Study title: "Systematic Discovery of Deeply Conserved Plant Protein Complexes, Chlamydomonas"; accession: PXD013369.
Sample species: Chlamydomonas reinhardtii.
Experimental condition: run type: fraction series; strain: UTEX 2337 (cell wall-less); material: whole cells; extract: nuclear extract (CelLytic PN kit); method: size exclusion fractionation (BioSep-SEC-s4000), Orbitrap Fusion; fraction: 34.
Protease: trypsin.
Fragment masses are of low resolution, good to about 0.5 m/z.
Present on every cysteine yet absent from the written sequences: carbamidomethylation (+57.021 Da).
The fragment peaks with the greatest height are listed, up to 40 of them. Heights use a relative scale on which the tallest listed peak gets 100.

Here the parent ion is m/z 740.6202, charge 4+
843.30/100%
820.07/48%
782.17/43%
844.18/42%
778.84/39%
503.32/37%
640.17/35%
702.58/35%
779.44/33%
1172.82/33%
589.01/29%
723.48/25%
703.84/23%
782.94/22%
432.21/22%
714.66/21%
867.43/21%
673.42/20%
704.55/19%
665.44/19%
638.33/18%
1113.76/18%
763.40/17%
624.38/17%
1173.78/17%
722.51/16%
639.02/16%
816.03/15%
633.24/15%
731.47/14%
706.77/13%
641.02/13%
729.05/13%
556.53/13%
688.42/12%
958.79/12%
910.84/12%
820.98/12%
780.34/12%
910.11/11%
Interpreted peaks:
432.21 y4
503.32 y5 +A
673.42 y7 +GL
665.44 y13^2+
778.84 y16^2+ +AGV
843.30 y17^2+ +Q
589.01 b11^2+
638.33 b12^2+ +V
702.58 b13^2+ +Q
816.03 b16^2+ +AGV
958.79 b18^2+ +ER
763.40 b22^3+
1172.82 b23^2+ +G
782.17 b23^3+
820.07 b24^3+ +L
867.43 b26^3+ +AA
729.05 b14-H2O^2+
Likeliest peptide: GLAHPQLCLDAVQAGVERGGQEGLAAEGR, strong
Mods: only the fixed ones | Calculated monoisotopic mass: 2958.4730 Da | Backbone bonds with an ion: 10 of 28 | Taxon: Chlamydomonas reinhardtii